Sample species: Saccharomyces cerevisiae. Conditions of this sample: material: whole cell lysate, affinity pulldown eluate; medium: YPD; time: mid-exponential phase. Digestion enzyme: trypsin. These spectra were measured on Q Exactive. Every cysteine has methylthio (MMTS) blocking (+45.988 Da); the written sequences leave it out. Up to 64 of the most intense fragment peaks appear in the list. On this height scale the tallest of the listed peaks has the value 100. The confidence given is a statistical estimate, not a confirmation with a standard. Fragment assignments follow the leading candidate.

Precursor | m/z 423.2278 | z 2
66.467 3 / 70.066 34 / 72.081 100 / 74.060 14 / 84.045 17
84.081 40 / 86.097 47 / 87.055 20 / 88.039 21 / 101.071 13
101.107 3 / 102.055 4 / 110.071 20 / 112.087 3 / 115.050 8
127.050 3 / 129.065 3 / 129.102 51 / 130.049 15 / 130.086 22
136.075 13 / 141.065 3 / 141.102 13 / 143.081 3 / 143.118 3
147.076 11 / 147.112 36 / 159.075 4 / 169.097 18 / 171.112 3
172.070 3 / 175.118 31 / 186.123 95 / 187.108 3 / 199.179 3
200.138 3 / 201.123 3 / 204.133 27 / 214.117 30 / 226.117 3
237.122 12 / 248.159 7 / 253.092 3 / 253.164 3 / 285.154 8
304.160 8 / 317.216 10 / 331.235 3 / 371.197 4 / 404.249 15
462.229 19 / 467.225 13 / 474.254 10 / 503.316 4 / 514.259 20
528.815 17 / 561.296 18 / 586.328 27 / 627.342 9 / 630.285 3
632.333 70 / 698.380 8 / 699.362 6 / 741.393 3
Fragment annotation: y1 at 147.112; y2 at 204.133; y3 at 317.216; y4 at 404.249; y5 at 503.316; b2 at 115.050; y1-H2O at 129.102; y1-NH3 at 130.086; y2-H2O at 186.123; y2-NH3 at 187.108; a2 at 87.055; imm(V) at 72.081; imm(K-NH3) at 84.081; imm(L/I) at 86.097; imm(K) at 101.107
Shortlist:
#1 GGNNVSLGK, probability 0.80
Likely also present: NVAVTADR (2+, m/z 423.23): y1 at 175.118; b2 at 214.117; b3 at 285.154; y4 at 462.229; y5 at 561.296; y6 at 632.333